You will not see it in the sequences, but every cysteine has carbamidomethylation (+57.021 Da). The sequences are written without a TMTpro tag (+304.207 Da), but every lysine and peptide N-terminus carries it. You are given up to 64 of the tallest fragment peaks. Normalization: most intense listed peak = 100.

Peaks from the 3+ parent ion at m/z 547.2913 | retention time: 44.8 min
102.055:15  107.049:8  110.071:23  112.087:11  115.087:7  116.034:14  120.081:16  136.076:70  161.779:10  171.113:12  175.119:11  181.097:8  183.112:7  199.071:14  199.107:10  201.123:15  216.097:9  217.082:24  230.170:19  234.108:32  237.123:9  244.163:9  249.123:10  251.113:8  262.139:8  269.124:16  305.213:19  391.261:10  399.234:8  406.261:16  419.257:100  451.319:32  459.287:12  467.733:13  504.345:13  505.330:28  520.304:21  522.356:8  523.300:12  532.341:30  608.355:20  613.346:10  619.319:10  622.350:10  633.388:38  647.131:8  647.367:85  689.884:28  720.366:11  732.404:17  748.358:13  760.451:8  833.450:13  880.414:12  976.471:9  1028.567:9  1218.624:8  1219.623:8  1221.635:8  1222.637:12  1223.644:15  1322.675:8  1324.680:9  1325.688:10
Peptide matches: {"NLDIERPTYTN": "99%"}
Calculated monoisotopic mass: 1638.8538 Da
Precursor error: -1.0 ppm
Backbone bonds with an ion: 7 of 10
Precursor neutral mass: 1638.852 Da
Termini: one end was not made by the enzyme
Stretches of unproven order: E5-R6, P7-T8, T10-N11
Annotation:
b1: 419.257
b3: 647.367
immonium Y: 136.076
y2: 234.108
b2: 532.341
y2-NH3: 217.082
whole tag: 305.213
immonium E: 102.055
y1-NH3: 116.034
a2: 504.345
int. PT-CO: 171.113
b6²⁺: 523.300
y7: 880.414
immonium R-NH3: 112.087
b8²⁺: 622.350
a1: 391.261
int. PT: 199.107
b8-H2O²⁺: 613.346
y8-NH3: 976.471
y2-H2O: 216.097
b6-NH3: 1028.567
b4: 760.451
int. IER: 399.234
int. PT-H2O: 181.097

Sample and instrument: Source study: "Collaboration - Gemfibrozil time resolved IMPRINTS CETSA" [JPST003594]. Sample organism: Homo sapiens. The sample: strain: PC3; fraction: 5. enzyme=trypsin. Precursors were fragmented using HCD; instrument: Q Exactive.